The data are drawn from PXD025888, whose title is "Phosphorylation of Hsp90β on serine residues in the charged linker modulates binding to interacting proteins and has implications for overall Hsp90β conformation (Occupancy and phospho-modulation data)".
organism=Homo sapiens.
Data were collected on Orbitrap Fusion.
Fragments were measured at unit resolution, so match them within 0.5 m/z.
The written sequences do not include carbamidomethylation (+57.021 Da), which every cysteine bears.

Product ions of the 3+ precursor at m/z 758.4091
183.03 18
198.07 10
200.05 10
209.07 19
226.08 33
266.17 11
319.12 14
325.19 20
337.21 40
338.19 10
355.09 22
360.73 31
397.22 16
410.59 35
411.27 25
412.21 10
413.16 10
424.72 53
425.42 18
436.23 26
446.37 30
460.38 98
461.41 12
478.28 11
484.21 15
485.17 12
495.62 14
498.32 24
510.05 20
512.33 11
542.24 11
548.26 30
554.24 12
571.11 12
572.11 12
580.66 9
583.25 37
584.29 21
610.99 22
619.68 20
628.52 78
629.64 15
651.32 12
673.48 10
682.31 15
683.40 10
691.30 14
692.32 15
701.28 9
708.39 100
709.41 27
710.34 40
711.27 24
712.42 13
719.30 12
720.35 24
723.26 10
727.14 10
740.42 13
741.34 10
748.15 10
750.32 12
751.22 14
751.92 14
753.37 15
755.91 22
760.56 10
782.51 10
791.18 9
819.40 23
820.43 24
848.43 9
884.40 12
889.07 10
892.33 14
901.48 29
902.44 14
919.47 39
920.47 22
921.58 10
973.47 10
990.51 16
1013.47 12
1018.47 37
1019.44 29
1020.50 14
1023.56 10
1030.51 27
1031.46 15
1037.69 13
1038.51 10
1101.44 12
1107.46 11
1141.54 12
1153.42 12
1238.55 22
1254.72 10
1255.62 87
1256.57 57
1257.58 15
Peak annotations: 397.22 (y3 +NQK[+8.0142]), 498.32 (y4 +T), 708.39 (y6 +PI), 901.48 (y8 +GK[+8.0142]), 1030.51 (y9 +E), 1255.62 (y11 +PQ), 628.52 (y11 2+), 1037.69 (y18 2+), 200.05 (b2 +AQ), 337.21 (b3 +H), 436.23 (b4 +V), 583.25 (b5 +F), 848.43 (b7 +QH), 424.72 (b7 2+), 460.38 (b8 2+ +A), 1018.47 (b9 +V), 691.30 (y6-NH3), 1013.47 (y9-NH3), 183.03 (b2-NH3), 319.12 (b3-H2O), 990.51 (a9), 919.47 (y16 2+ or b8), 709.41 (y6 M+1), 902.44 (y8 M+1), 1019.44 (b9 M+1), 1031.46 (y9 M+1), 1256.57 (y11 M+1)
First choice: AQHVFQHAVPQEGK[+8.0142]PITNQK[+8.0142]
Confidence: 99%
Could also be: none in contention
Modifications: a heavy SILAC label on K14 and a heavy SILAC label on K20 | Theoretical neutral mass: 2272.2047 Da | Error: +0.3 ppm | Intensity explained: 45% | Source protein: Bleomycin hydrolase (BLMH, Q13867) | Location: 49-68 | Species: Homo sapiens | Observed mass: 2272.205 Da | Residues the ladder does not order: A1-Q2, Q6-H7, P10-Q11, G13-K14, P15-I16, N18-K20